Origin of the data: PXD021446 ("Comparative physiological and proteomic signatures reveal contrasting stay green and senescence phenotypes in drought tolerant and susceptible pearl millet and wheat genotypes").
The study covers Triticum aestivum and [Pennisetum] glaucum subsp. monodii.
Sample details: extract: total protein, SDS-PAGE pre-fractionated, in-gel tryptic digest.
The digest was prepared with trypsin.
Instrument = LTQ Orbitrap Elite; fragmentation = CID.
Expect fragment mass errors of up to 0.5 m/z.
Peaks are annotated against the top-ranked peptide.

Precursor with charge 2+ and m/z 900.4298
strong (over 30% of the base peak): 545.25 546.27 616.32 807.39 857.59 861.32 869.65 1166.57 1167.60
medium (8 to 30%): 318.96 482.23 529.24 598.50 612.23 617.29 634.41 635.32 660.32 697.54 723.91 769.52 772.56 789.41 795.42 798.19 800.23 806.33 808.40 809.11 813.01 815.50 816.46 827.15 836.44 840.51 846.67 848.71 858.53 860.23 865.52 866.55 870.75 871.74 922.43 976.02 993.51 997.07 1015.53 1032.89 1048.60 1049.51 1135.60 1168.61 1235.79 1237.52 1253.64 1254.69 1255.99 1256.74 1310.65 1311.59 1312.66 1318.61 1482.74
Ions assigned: 482.23 y4, 807.39 y7, 922.43 y8, 1166.57 y10, 1253.64 y11, 1310.65 y12, 1482.74 y14, 815.50 y15++, 634.41 b7, 993.51 b10, 1318.61 b13, 789.41 y7-H2O, 529.24 b6-H2O, 616.32 b7-H2O, 617.29 b7-H2O isotope, 808.40 y7 isotope, 1167.60 y10 isotope, 1311.59 y12 isotope
Interpretation: AVFATGSPFDPVEYN[Deamidated]GK [0.90]
Modified residues: deamidation on N15
Calculated monoisotopic mass: 1798.8414 Da
Bonds covered: 8 of 16
Observed mass: 1798.845 Da